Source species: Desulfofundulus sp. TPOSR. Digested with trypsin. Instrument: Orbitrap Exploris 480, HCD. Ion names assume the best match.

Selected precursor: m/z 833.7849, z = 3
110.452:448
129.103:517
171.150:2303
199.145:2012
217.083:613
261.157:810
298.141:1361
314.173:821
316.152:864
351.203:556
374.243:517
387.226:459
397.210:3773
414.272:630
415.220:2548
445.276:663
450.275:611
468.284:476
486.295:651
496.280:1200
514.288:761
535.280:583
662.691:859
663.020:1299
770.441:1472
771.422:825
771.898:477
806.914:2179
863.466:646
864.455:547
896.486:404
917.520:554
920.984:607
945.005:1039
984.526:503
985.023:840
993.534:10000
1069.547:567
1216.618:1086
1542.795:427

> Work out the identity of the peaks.
  129.103 y1-H2O
  171.150 a2
  199.145 b2
  217.083 int DT
  261.157 y2
  298.141 int VDT-H2O
  314.173 b3
  316.152 int VDT
  351.203 int VPPG
  374.243 y3
  387.226 a4
  397.210 b4-H2O
  415.220 b4
  445.276 y4
  450.275 int PPGVV
  486.295 a5
  496.280 b5-H2O
  514.288 b5
  770.441 y7
  896.486 y16^2
  917.520 y8
  945.005 y17^2
  984.526 y18-H2O^2
  985.023 y18-NH3^2
  993.534 y18^2

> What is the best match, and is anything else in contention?
VVDTVPPGVVFTSFHFPEVAINK (confidence 0.99)

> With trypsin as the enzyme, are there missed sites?
There are none.

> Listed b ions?
b2, b3, b4 and b5.

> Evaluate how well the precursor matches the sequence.
That is an error of +4.8 ppm, since the calculated m/z is 833.7809.